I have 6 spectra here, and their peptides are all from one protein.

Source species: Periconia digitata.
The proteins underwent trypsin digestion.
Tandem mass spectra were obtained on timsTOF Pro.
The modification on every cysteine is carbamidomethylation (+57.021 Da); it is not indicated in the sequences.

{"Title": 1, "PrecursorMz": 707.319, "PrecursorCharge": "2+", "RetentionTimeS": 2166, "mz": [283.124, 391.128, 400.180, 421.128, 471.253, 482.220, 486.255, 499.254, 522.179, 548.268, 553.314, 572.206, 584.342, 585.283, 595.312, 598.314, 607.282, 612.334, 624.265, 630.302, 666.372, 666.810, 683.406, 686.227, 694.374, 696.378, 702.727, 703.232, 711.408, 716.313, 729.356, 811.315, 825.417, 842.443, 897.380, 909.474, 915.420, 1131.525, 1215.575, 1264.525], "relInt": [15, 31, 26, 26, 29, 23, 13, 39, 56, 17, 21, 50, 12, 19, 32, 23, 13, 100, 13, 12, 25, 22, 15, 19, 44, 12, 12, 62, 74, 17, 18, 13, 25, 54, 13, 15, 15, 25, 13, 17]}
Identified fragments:
ion	m/z
y(2)	283.124
internal-CET	391.128
b(4)	400.180
a(5)	471.253
b(5)-NH3	482.220
b(5)	499.254
y(4)	572.206
a(6)	584.342
b(6)-NH3	595.312
b(6)	612.334
a(7)	683.406
b(7)-NH3	694.374
y(5)	703.232
b(7)	711.408
b(8)-NH3	825.417
b(8)	842.443
y(7)-H2O	897.380
b(10)	1131.525
Putative IDs:
1. LGDNVLVMCETY (confidence 0.99)

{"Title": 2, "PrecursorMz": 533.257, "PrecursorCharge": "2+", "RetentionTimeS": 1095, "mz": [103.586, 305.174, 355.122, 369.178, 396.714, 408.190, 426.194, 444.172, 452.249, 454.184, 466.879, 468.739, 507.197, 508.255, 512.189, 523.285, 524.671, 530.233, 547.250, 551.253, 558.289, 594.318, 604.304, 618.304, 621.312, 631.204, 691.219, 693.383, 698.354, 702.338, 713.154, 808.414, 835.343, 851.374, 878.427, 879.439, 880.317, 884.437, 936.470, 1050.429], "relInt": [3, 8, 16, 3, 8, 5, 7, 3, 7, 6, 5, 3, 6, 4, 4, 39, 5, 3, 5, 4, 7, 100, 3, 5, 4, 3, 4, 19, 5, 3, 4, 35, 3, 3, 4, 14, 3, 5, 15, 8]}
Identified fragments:
ion	m/z
y(3)	305.174
b(4)-H2O	355.122
y(4)	452.249
b(5)-H2O	454.184
y(10)++	468.739
y(5)	523.285
y(6)	594.318
y(7)	693.383
y(8)	808.414
y(9)	879.439
y(10)	936.470
Putative IDs:
1. EGADVAAFASK (confidence 0.99)

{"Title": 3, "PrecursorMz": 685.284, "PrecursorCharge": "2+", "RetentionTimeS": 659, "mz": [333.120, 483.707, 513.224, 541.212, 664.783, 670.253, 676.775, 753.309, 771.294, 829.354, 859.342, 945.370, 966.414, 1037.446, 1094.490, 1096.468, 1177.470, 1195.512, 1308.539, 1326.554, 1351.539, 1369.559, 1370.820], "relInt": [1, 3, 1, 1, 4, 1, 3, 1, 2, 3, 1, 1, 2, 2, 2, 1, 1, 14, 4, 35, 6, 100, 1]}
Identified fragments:
ion	m/z
b(3)	333.120
y(8)++	483.707
b(5)	541.212
b(6)	670.253
parent-NH3++	676.775
b(7)-H2O	753.309
b(7)	771.294
y(7)	829.354
b(9)	945.370
y(8)	966.414
y(9)	1037.446
y(10)	1094.490
y(11)	1195.512
parent	1369.559
Putative IDs:
1. (carb)-MTGAHETSSYDK (confidence 0.85)

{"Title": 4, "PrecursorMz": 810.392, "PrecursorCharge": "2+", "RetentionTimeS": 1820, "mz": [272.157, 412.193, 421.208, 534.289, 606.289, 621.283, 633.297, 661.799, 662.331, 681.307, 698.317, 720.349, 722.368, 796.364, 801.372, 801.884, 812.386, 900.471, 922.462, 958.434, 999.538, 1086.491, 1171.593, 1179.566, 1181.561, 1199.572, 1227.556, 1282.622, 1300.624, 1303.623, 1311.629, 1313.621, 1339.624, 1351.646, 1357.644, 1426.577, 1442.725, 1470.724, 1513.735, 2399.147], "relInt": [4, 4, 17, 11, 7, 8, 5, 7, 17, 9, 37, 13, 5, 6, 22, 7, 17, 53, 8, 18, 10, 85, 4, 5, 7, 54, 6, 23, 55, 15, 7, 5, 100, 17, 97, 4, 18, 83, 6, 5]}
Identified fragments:
ion	m/z
internal-ITG	272.157
y(4)	421.208
y(5)	534.289
b(7)	698.317
parent-NH3++	801.884
y(8)	922.462
b(9)	958.434
b(10)	1086.491
b(11)-H2O	1181.561
b(11)	1199.572
b(12)-H2O	1282.622
b(12)	1300.624
b(13)-H2O	1339.624
b(13)	1357.644
a(14)	1442.725
b(14)	1470.724
Putative IDs:
1. RPASNGDPYQITGIM (confidence 0.99)

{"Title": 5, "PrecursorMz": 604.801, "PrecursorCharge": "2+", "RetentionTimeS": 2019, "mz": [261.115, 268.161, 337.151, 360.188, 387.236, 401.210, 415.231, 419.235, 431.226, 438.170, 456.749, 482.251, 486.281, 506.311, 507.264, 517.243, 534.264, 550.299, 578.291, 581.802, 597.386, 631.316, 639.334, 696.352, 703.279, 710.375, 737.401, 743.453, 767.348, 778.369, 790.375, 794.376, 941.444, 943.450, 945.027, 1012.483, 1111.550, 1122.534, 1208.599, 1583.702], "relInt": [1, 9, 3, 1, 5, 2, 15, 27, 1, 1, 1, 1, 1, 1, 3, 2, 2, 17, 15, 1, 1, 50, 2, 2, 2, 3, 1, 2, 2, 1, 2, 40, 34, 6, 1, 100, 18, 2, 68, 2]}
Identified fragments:
ion	m/z
b(3)	268.161
a(4)	387.236
b(4)	415.231
y(3)	419.235
y(4)-NH3	517.243
y(4)	534.264
a(5)	550.299
b(5)	578.291
y(5)	631.316
b(7)	790.375
y(6)	794.376
y(7)	941.444
y(8)	1012.483
y(9)	1111.550
parent	1208.599
Putative IDs:
1. PVAFYPDPFR (confidence 0.99)

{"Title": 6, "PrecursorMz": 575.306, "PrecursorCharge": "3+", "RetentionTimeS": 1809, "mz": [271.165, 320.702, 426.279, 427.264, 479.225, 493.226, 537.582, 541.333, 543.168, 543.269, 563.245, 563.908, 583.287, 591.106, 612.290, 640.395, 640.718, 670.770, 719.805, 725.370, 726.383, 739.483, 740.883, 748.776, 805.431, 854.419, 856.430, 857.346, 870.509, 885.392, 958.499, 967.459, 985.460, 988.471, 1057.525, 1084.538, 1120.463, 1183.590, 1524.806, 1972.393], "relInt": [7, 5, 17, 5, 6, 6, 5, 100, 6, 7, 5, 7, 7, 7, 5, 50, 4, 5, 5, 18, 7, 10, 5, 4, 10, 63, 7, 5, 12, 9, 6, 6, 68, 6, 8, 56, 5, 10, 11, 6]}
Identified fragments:
ion	m/z
y(5)++	271.165
y(6)++	320.702
y(4)-H2O	426.279
b(9)++	493.226
y(5)	541.333
b(11)-H2O++	583.287
b(6)	612.290
y(6)	640.395
b(7)	725.370
y(7)	739.483
b(14)++	740.883
b(8)	854.419
y(8)	870.509
b(9)-H2O	967.459
b(9)	985.460
b(10)	1084.538
b(11)	1183.590
y(14)	1524.806
Putative IDs:
1. KAPGEELEMVVPISKP (confidence 0.99)

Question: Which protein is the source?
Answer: Glutamine synthetase (PDIGIT_LOCUS3313, A0A9W4XJ08).

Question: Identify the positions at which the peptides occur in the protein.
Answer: PVAFYPDPFR (79-88), LGDNVLVMCETY (89-100), MTGAHETSSYDK (294-305), RPASNGDPYQITGIM (335-349), EGADVAAFASK (358-368), KAPGEELEMVVPISKP (368-383).

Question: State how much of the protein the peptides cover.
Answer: Together they cover 75 out of 383 residues (20%).